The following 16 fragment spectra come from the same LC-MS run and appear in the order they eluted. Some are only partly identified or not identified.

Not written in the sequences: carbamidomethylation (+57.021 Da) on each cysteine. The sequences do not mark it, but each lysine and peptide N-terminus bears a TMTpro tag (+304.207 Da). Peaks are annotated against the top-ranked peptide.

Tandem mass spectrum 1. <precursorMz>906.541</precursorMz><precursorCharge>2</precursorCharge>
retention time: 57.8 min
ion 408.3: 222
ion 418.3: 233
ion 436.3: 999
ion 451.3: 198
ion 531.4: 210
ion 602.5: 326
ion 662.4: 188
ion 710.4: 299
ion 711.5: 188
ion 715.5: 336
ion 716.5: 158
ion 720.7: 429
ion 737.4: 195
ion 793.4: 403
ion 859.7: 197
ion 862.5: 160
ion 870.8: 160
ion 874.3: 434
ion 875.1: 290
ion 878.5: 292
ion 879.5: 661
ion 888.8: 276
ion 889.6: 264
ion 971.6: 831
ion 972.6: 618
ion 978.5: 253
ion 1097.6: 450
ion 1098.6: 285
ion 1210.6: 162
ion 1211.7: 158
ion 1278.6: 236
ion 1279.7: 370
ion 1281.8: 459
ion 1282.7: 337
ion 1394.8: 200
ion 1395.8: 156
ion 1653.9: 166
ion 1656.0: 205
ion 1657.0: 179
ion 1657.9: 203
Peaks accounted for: [(451.3, "y1+ +K"), (737.4, "y4+ +SAQ"), (1097.6, "y8+"), (1210.6, "y9+ +I"), (1281.8, "y10+ +A"), (1394.8, "y11+ +I"), (418.3, "b1+ +L"), (531.4, "b2+ +I"), (602.5, "b3+ +A"), (715.5, "b4+ +I"), (716.5, "b4+ isotope"), (1098.6, "y8+ isotope"), (1282.7, "y10+ isotope"), (1395.8, "y11+ isotope")]
Match: LIAIGSSESAQK [0.99]
Explained intensity: 30%

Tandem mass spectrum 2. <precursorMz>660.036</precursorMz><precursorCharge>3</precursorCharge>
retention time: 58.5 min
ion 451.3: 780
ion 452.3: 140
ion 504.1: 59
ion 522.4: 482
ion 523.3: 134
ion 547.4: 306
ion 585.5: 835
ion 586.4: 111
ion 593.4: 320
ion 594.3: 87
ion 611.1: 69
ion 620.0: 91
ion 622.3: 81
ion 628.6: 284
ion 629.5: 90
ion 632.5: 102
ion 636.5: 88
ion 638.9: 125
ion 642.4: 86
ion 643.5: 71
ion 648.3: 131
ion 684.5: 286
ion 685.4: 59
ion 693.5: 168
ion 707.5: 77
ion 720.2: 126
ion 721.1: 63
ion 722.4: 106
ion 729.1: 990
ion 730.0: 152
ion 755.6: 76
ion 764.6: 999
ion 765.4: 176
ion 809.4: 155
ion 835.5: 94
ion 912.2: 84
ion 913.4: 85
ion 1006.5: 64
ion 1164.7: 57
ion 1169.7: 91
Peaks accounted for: [(451.3, "y1+ +K"), (522.4, "y2+ +A"), (593.4, "y3+ +A"), (722.4, "y4+ +E"), (809.4, "y5+ +S"), (707.5, "b4+"), (835.5, "b5+ +Q"), (1006.5, "b7+ +GN"), (504.1, "b7++"), (1169.7, "b8+ +Y"), (585.5, "b8++"), (693.5, "b10++ +SE"), (729.1, "b11++ +A"), (764.6, "b12++ +A"), (620.0, "b9-H2O++"), (684.5, "b10-H2O++"), (755.6, "b12-H2O++"), (636.5, "y9++ or b3+"), (452.3, "y1+ isotope"), (523.3, "y2+ isotope"), (594.3, "y3+ isotope")]
Match: ALFAQGNYSEAAK [0.99]
Explained intensity: 73%

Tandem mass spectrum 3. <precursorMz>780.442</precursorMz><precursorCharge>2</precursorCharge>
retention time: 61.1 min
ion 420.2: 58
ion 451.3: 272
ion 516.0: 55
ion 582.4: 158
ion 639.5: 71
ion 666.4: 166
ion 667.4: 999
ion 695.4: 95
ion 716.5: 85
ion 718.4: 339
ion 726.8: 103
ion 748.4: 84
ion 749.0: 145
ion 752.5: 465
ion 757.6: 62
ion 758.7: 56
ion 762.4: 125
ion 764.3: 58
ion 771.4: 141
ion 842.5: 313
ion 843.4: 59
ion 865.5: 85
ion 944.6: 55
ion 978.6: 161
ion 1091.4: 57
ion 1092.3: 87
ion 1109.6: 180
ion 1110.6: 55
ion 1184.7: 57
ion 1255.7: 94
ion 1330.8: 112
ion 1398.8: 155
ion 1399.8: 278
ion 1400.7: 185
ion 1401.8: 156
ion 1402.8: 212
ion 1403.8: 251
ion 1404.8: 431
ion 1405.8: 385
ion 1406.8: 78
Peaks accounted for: [(451.3, "y1+ +K"), (582.4, "y2+ +M"), (695.4, "y3+ +L"), (842.5, "y4+ +F"), (718.4, "b5+"), (865.5, "b6+ +F"), (978.6, "b7+ +L"), (1109.6, "b8+ +M"), (771.4, "precursor-H2O++"), (843.4, "y4+ isotope"), (1110.6, "b8+ isotope")]
Match: PGGSDFLMK [0.99]
Explained intensity: 27%

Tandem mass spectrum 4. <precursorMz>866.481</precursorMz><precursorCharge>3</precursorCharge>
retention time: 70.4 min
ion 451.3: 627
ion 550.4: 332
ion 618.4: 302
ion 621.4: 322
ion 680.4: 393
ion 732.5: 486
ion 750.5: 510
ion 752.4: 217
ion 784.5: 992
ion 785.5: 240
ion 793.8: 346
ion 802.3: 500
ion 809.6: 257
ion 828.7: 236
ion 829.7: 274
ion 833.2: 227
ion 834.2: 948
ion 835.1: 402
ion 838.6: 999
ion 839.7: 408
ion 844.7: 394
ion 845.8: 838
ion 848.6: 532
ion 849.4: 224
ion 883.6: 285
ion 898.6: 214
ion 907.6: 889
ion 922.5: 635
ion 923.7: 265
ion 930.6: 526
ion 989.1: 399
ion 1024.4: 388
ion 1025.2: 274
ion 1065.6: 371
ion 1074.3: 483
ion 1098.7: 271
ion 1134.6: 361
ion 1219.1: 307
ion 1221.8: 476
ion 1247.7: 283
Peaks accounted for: [(451.3, "y1+ +K"), (550.4, "y2+ +V"), (621.4, "y3+ +A"), (784.5, "y4+ +Y"), (883.6, "y5+ +V"), (1098.7, "y7+ +SQ"), (618.4, "y8++ +H"), (732.5, "y10++ +LN[Deamidated]"), (838.6, "y12++ +PD"), (752.4, "b4+"), (809.6, "b5+ +G"), (922.5, "b6+ +L"), (1134.6, "b8+ +PD"), (1247.7, "b9+ +L"), (750.5, "b11++ +N[Deamidated]H"), (793.8, "b12++ +S"), (907.6, "b14++ +QV"), (989.1, "b15++ +Y"), (1024.4, "b16++ +A"), (1074.3, "b17++ +V"), (829.7, "y12-H2O++"), (898.6, "b14-H2O++"), (785.5, "y4+ isotope")]
Match: FTAQGLPDLN[Deamidated]HSQVYAVK [0.95]
Explained intensity: 58%

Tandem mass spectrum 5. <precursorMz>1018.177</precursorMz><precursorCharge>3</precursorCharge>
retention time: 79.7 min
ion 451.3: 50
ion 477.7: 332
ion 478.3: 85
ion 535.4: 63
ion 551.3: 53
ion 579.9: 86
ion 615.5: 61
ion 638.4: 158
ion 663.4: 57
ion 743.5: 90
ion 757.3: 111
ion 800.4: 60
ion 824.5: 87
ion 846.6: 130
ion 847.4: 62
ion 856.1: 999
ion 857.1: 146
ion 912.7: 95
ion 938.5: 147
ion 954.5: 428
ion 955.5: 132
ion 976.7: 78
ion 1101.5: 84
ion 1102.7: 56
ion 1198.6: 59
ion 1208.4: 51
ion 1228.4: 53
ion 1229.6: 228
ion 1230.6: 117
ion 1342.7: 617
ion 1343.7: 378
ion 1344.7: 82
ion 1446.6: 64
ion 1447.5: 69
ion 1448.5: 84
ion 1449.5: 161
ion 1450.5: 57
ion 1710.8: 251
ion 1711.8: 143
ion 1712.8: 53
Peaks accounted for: [(451.3, "y1+ +K"), (663.4, "y3+ +N[Ammonia-loss]D"), (800.4, "y4+ +H"), (954.5, "y6+ +PG"), (477.7, "y6++"), (535.4, "y7++ +D"), (1198.6, "y8+ +E"), (743.5, "y10++ +TW"), (1710.8, "y12+ +PQ"), (856.1, "y12++"), (912.7, "y13++ +I"), (976.7, "y15++ +GA"), (1208.4, "y18++ +WNY"), (638.4, "b3+ +GYI"), (824.5, "b4+ +W"), (938.5, "b5+ +N"), (1101.5, "b6+ +Y"), (551.3, "b6++"), (579.9, "b7++ +G"), (1229.6, "b8+ +A"), (615.5, "b8++"), (1342.7, "b9+ +I"), (955.5, "y6+ isotope"), (1102.7, "b6+ isotope"), (1230.6, "b8+ isotope"), (1343.7, "b9+ isotope"), (1711.8, "y12+ isotope")]
Match: GYIWNYGAIPQTWEDPGHN[Ammonia-loss]DK [0.70]

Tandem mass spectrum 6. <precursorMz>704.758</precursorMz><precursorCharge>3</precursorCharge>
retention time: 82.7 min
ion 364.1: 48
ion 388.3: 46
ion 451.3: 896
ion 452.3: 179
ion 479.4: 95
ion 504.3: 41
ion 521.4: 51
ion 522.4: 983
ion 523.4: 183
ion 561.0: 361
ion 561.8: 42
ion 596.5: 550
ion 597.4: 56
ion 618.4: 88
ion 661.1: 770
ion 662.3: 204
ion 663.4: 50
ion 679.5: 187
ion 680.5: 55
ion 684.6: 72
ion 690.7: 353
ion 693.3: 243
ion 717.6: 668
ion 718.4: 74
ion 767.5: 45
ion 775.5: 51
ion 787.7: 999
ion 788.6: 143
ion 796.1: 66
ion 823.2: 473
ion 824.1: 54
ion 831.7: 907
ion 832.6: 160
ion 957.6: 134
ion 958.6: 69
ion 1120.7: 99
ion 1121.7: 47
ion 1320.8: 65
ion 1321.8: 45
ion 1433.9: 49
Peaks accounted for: [(451.3, "y1+ +K"), (522.4, "y2+ +A"), (679.5, "y3+ +R[Deamidated]"), (618.4, "b3+ +VLT"), (957.6, "b6+ +PEL"), (479.4, "b6++"), (1120.7, "b7+ +Y"), (561.0, "b7++"), (596.5, "b8++ +A"), (1320.8, "b9+ +E"), (661.1, "b9++"), (1433.9, "b10+ +L"), (717.6, "b10++"), (796.1, "b11++ +R[Deamidated]"), (831.7, "b12++ +A"), (504.3, "y2-H2O+"), (775.5, "y4-NH3+"), (452.3, "y1+ isotope"), (523.4, "y2+ isotope"), (680.5, "y3+ isotope"), (958.6, "b6+ isotope"), (1121.7, "b7+ isotope"), (1321.8, "b9+ isotope")]
Match: VLTPELYAELR[Deamidated]AK [0.90]
Explained intensity: 68%

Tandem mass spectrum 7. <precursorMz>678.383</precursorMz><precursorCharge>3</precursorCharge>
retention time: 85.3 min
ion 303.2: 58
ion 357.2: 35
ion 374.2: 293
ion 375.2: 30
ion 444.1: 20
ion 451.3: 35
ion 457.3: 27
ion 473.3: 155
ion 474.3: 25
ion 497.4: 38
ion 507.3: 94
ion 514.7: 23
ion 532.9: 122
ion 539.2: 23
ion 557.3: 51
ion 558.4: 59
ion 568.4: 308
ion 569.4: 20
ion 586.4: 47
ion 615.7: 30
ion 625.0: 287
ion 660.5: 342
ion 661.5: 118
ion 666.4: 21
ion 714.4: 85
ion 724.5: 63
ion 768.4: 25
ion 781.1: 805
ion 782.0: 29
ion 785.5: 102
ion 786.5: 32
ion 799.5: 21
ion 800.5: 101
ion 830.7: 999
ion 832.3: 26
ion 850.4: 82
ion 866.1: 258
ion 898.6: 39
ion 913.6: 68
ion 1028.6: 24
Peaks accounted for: [(303.2, "y2+ +QR"), (374.2, "y3+ +A"), (473.3, "y4+ +V"), (586.4, "y5+ +L"), (714.4, "y6+ +Q"), (785.5, "y7+ +A"), (898.6, "y8+ +L"), (532.9, "b8++"), (625.0, "b10++ +AL"), (660.5, "b11++ +A"), (724.5, "b12++ +Q"), (781.1, "b13++ +L"), (830.7, "b14++ +V"), (866.1, "b15++ +A"), (357.2, "y3-NH3+"), (768.4, "y7-NH3+"), (451.3, "a2+"), (666.4, "a4+"), (568.4, "b9++ or y5-H2O+"), (375.2, "y3+ isotope"), (474.3, "y4+ isotope"), (786.5, "y7+ isotope")]
Match: SSSQELGAALAQLVAQR [0.90]
Explained intensity: 83%

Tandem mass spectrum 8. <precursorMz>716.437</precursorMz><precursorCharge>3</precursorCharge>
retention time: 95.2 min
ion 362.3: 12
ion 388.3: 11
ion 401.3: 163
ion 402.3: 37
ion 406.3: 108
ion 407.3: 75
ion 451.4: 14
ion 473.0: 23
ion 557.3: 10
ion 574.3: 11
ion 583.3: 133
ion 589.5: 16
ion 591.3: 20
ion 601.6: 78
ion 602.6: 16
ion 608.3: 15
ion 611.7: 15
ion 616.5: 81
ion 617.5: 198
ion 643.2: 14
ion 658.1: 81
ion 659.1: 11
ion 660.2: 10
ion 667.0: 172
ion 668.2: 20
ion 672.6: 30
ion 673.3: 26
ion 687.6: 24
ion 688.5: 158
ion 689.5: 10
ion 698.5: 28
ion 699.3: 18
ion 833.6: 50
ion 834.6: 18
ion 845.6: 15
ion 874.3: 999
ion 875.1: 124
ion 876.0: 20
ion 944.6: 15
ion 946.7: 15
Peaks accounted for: [(401.3, "y4+"), (833.6, "y5+ +K"), (473.0, "b6++"), (601.6, "b8++ +QE"), (658.1, "b9++ +I"), (874.3, "b10++ +K"), (402.3, "y4+ isotope"), (834.6, "y5+ isotope")]
Match: NLEAIVQEIKPTAL [0.80]

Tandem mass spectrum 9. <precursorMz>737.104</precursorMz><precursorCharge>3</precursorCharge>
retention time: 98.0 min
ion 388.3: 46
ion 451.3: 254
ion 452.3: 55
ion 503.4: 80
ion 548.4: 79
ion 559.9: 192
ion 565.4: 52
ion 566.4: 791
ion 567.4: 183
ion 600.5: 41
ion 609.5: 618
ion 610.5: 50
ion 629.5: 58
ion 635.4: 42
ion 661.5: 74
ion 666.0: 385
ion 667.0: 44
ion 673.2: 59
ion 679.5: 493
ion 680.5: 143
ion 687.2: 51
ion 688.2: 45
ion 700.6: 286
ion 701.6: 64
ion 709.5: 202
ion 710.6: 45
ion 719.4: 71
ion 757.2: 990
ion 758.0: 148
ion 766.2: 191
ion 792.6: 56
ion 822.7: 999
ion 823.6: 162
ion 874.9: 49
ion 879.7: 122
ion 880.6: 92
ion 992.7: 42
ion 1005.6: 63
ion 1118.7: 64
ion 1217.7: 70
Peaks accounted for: [(451.3, "y1+ +K"), (566.4, "y2+ +D"), (679.5, "y3+ +L"), (792.6, "y4+ +L"), (879.7, "y5+ +S"), (992.7, "y6+ +L"), (635.4, "b3+ +SDQ"), (1005.6, "b7+"), (503.4, "b7++"), (1118.7, "b8+ +L"), (559.9, "b8++"), (1217.7, "b9+ +V"), (609.5, "b9++"), (666.0, "b10++ +L"), (709.5, "b11++ +S"), (766.2, "b12++ +L"), (822.7, "b13++ +L"), (548.4, "y2-H2O+"), (661.5, "y3-H2O+"), (600.5, "b9-H2O++"), (700.6, "b11-H2O++"), (757.2, "b12-H2O++"), (452.3, "y1+ isotope"), (567.4, "y2+ isotope"), (680.5, "y3+ isotope")]
Match: SDQVN[Deamidated]GVLVLSLLDK [0.98]
Explained intensity: 86%

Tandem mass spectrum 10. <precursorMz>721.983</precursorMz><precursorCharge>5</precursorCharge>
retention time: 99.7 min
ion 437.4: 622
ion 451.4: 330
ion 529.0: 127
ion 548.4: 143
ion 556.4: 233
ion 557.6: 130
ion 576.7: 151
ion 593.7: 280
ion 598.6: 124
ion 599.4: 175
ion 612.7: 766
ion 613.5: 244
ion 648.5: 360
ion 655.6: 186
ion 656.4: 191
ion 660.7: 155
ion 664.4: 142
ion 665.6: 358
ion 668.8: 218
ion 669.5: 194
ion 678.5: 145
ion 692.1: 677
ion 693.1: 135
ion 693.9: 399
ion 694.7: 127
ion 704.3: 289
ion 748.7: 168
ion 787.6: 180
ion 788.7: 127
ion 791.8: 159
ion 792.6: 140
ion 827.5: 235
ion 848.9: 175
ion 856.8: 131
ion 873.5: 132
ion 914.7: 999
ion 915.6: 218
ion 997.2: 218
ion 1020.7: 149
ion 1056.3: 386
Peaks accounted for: [(451.4, "y1+ +K"), (556.4, "y7++"), (648.5, "y9++ +AL"), (692.1, "y10++ +S"), (748.7, "y11++ +L"), (791.8, "b13++"), (848.9, "b14++ +D"), (914.7, "b15++ +M"), (1020.7, "b17++ +PN[Deamidated]"), (1056.3, "b18++ +A")]
Match: VADALTNAVAHVDDMPN[Deamidated]ALSALSDLHAHK [0.60]; else VADALTN[Deamidated]AVAHVDDMPNALSALSDLHAHK [0.15]

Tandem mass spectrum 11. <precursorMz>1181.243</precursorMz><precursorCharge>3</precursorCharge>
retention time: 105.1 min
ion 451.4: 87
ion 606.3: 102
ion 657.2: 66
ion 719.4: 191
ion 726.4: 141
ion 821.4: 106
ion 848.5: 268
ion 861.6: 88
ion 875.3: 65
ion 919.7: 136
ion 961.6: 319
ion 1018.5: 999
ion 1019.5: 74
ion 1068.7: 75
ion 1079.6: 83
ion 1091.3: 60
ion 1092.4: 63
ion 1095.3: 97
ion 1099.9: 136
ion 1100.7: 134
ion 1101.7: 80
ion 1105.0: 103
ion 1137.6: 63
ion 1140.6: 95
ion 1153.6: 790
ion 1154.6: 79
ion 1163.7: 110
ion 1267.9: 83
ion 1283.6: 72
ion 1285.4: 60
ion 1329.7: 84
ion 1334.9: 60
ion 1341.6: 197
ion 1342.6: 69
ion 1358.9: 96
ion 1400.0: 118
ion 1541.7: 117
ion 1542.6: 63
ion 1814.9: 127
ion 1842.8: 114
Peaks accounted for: [(451.4, "y1+ +K"), (726.4, "y4+ +GSM"), (1068.7, "y7+ +NEV"), (1329.7, "y9+ +FN"), (861.6, "b4+"), (1341.6, "b8+"), (919.7, "b13++"), (1358.9, "b20++"), (1285.4, "b19-H2O++"), (1342.6, "b8+ isotope")]
Match: QWEISDDYPSLQAMGWFNNEVGSMK selected as M+1 [0.90]
Explained intensity: 18%

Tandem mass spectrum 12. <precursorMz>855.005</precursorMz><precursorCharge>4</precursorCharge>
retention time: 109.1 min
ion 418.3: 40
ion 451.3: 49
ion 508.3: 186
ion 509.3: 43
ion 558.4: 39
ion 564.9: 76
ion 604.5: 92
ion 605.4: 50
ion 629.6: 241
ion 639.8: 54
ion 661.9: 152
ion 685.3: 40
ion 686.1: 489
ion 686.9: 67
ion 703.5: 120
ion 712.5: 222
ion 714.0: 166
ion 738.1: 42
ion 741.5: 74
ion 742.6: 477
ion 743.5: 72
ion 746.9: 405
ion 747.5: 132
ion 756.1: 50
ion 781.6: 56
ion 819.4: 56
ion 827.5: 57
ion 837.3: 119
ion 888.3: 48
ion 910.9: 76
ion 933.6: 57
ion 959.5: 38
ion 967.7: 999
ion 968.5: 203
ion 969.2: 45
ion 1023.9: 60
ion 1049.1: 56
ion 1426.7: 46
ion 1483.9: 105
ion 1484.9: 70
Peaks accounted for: [(451.3, "y1+ +K"), (508.3, "y2+ +G"), (558.4, "y8++"), (967.7, "y16++"), (418.3, "b1+ +I"), (629.6, "b8++"), (686.1, "b9++ +I"), (742.6, "b10++ +L"), (888.3, "b13++ +PPP"), (604.5, "y3-NH3+"), (1483.9, "b10+ or b25++"), (509.3, "y2+ isotope")]
Match: IIQELNLEILPPPEDPSVPVALNIGK [0.60]

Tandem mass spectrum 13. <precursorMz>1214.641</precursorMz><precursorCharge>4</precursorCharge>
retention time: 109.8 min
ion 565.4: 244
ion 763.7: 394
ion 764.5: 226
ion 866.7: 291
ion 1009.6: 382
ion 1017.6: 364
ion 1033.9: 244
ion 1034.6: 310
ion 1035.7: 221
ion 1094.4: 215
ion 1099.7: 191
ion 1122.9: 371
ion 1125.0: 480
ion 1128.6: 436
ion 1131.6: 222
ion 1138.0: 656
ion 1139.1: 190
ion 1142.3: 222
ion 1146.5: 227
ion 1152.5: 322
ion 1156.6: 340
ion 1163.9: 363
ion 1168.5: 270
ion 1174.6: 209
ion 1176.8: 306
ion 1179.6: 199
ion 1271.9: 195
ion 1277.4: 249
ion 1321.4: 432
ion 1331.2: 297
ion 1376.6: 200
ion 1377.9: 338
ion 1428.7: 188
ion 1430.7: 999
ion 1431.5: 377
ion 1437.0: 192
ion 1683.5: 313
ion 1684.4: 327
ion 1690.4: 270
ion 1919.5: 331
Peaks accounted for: [(565.4, "y2+ +NK"), (1017.6, "y6+"), (1131.6, "y7+ +N"), (1277.4, "b9+"), (1376.6, "b10+ +V"), (866.7, "b14++")]
Match: DLIADSNPM[Oxidation]VVANAVAALSEISESHPNSNLLDLNPQNINK selected as M+3 [0.45]

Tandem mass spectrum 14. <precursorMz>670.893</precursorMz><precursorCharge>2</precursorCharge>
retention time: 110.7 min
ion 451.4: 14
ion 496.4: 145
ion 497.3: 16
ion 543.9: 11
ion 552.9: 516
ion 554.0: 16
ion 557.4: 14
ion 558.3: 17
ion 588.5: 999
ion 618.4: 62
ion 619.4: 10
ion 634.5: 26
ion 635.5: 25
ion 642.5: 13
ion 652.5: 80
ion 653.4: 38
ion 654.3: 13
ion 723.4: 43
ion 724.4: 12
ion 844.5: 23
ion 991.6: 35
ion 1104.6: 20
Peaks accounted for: [(723.4, "y6+"), (618.4, "b3+ +TVL"), (844.5, "b5+ +PE"), (991.6, "b6+ +F"), (496.4, "b6++"), (1104.6, "b7+ +L"), (619.4, "b3+ isotope"), (724.4, "y6+ isotope")]
Match: TVLPEFLAF [0.90]
Explained intensity: 16%

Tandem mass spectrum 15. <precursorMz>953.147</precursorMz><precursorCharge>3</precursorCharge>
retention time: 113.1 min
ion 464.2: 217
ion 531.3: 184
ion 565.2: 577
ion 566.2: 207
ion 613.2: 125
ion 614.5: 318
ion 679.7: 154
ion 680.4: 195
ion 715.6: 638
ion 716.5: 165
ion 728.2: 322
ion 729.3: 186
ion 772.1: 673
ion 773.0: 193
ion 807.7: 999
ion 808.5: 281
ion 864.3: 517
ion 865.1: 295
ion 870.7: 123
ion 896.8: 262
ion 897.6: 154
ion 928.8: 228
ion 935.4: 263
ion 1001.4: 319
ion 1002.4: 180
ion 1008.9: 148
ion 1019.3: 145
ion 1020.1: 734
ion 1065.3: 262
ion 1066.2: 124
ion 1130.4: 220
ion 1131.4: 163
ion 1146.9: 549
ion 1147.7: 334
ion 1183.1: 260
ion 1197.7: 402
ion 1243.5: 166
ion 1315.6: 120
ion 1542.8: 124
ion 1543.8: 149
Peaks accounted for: [(464.2, "y3+ +CER"), (565.2, "y4+ +T"), (728.2, "y5+ +Y"), (1001.4, "y7+ +CI"), (1130.4, "y8+ +E"), (1243.5, "y9+ +L"), (531.3, "b2+ +II"), (614.5, "b8++"), (715.6, "b10++ +MA"), (1542.8, "b11+ +I"), (772.1, "b11++"), (807.7, "b12++ +A"), (864.3, "b13++ +L"), (928.8, "b14++ +E"), (1008.9, "b15++ +C"), (1065.3, "b16++ +I"), (1146.9, "b17++ +Y"), (566.2, "y4+ isotope"), (729.3, "y5+ isotope"), (1002.4, "y7+ isotope"), (1131.4, "y8+ isotope"), (1543.8, "b11+ isotope")]
Match: IIPDQDQLMAIALECIYTCER selected as M+1 [0.70]; else IIPDQDQ[Deamidated]LMAIALECIYTCER [0.10]; else IIPDQ[Deamidated]DQLMAIALECIYTCER [0.10]

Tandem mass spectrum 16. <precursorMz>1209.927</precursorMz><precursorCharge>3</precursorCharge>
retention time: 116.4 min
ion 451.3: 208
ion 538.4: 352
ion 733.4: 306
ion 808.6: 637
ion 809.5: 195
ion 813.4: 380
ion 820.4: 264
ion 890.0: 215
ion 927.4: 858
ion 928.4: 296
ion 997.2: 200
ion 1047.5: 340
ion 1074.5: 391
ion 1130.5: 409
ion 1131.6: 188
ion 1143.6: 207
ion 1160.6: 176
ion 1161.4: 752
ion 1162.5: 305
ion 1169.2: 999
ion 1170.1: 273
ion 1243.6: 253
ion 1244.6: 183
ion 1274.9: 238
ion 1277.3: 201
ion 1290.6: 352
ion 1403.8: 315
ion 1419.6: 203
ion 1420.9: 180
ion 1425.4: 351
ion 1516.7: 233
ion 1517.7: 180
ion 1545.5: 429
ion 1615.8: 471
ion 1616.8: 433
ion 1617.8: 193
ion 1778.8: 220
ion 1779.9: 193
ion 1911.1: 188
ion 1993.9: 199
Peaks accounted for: [(451.3, "y1+ +K"), (538.4, "y2+ +S"), (813.4, "y4+ +N[Deamidated]C"), (927.4, "y5+ +N"), (1074.5, "y6+ +F"), (1161.4, "y7+ +S"), (1290.6, "y8+ +E"), (1419.6, "y9+ +E"), (733.4, "b3+ +LWE"), (820.4, "b4+ +S"), (1130.5, "b7+ +PNV"), (1243.6, "b8+ +L"), (1516.7, "b10+ +CL"), (1615.8, "b11+ +V"), (808.6, "b11++"), (1778.8, "b12+ +Y"), (890.0, "b12++"), (997.2, "b14++ +DV"), (1047.5, "b15++ +T"), (1169.2, "b17++ +NE"), (1277.3, "b19++ +ES"), (1545.5, "b23++"), (1143.6, "y7-H2O+"), (1993.9, "y14-H2O+"), (1160.6, "b17-H2O++ or b17-NH3++"), (1403.8, "b9+ or y21++"), (928.4, "y5+ isotope"), (1131.6, "b7+ isotope"), (1162.5, "y7+ isotope"), (1244.6, "b8+ isotope"), (1517.7, "b10+ isotope"), (1616.8, "b11+ isotope"), (1779.9, "b12+ isotope")]
Match: LWESPNVLCLVYDVTNEESFNN[Deamidated]CSK selected as M+1 [0.75]; else LWESPNVLCLVYDVTNEESFN[Deamidated]NCSK selected as M+1 [0.15]

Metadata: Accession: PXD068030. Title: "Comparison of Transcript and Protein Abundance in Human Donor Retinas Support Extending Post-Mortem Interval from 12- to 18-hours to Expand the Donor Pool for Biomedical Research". Sampled organism(s): Homo sapiens. Sample conditions: material: retina (macular punch inferior to fovea); mixed in multiplex: post-mortem interval 12 h and 18 h, 7 donors; fraction: high pH fraction 30% acetonitrile. The sample was digested using trypsin. Instrument: Orbitrap Eclipse (fragmentation by CID). Expect fragment mass errors of up to 0.5 m/z.